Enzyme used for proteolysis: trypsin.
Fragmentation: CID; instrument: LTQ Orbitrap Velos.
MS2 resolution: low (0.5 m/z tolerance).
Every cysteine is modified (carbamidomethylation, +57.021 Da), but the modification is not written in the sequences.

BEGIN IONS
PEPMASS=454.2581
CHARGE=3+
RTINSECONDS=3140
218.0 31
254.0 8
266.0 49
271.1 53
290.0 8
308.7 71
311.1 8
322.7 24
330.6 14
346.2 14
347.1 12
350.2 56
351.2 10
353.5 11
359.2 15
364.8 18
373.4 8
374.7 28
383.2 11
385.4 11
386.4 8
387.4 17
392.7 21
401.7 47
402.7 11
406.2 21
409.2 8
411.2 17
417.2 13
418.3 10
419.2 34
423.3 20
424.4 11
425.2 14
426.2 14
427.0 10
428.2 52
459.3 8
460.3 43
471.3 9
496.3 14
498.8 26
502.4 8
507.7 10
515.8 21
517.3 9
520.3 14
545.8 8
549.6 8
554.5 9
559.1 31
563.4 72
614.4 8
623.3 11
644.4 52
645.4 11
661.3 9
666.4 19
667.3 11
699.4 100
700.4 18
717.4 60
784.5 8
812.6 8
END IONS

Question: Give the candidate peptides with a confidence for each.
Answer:
1. NRYPIGTVIEAK - 0.99

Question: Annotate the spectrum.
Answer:
| m/z | ion |
|---|---|
| 218.0 | y2 or b3^2+ |
| 266.0 | b4^2+ |
| 271.1 | b2 |
| 330.6 | y6^2+ |
| 359.2 | y7^2+ |
| 401.7 | b7^2+ |
| 406.2 | a3 |
| 417.2 | b3-NH3 |
| 460.3 | y4 |
| 507.7 | b9^2+ |
| 545.8 | y10^2+ |
| 563.4 | b10-H2O^2+ |
| 644.4 | b5 |
| 645.4 | b5 13C |
| 717.4 | y7 |
| 812.6 | y8-H2O |

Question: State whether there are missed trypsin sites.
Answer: 1 missed, following R2.